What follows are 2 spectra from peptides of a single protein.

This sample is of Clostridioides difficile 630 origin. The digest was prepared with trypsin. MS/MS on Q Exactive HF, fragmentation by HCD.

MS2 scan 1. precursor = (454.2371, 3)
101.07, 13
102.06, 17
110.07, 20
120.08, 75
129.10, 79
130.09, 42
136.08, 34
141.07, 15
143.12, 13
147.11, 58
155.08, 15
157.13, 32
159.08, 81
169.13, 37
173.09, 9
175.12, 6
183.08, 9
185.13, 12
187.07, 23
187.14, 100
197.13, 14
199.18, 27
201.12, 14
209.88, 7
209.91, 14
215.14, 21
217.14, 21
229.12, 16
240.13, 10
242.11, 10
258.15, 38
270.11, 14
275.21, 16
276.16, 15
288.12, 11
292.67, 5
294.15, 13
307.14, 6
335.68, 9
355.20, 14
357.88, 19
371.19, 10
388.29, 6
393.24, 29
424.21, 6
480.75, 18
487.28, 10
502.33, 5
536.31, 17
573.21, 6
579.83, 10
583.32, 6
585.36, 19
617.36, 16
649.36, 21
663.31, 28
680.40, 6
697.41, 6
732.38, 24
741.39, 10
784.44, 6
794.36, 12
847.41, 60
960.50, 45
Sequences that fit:
1. DATILN(deam)DDNIKK (prob. 99%)
Peak identities:
ion	m/z
y1	147.11
y2	275.21
y3	388.29
y4	502.33
y5	617.36
y6	732.38
y7	847.41
y7(2+)	424.21
y8	960.50
y8(2+)	480.75
b2	187.07
b3	288.12
y1-H2O	129.10
y1-NH3	130.09
b3-H2O	270.11
a2	159.08

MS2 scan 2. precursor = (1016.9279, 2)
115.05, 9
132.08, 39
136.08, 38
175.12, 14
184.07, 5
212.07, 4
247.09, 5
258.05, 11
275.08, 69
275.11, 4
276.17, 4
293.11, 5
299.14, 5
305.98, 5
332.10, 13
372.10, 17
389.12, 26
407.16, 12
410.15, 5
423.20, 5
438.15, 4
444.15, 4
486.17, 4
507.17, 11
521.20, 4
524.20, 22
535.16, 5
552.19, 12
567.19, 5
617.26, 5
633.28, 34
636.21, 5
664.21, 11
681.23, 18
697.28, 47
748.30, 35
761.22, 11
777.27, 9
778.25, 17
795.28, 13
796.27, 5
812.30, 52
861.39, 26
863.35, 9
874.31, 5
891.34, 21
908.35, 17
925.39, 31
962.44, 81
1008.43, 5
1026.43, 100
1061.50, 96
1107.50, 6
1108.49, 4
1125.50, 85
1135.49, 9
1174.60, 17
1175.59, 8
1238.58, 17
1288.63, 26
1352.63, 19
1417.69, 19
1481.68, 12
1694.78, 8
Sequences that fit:
1. NC(cam)GGYENIVTLN(deam)NC(cam)M(ox)TR (prob. 98%)
Peak identities:
ion	m/z
y1	175.12
y2	276.17
y3	423.20
y5	697.28
y6	812.30
y7	925.39
y8	1026.43
y9	1125.50
y10	1238.58
y11	1352.63
y12	1481.68
b2	275.08
b3	332.10
b4	389.12
b5	552.19
b6	681.23
b7	795.28
b8	908.35
y5-CH4SO	633.28
y6-CH4SO	748.30
y7-CH4SO	861.39
y8-CH4SO	962.44
y9-CH4SO	1061.50
y9-H2O	1107.50
y11-CH4SO	1288.63
y15-CH4SO	1694.78
b2-NH3	258.05
b4-NH3	372.10
b5-NH3	535.16
b6-NH3	664.21
b7-NH3	778.25
a2	247.09
a5	524.20
p-NH3(2+)	1008.43
int. GG	115.05
int. YE	293.11
int. YEN	407.16
int. C(cam)GGY	438.15
Imm-Y	136.08

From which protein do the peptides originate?
PTS system, glucose-like IIBC component (CD630_30890, Q184S5).

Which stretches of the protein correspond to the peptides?
NCGGYENIVTLNNCMTR (399-415), DATILNDDNIKK (422-433).

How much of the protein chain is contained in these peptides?
Together they cover 29 out of 475 residues (6%).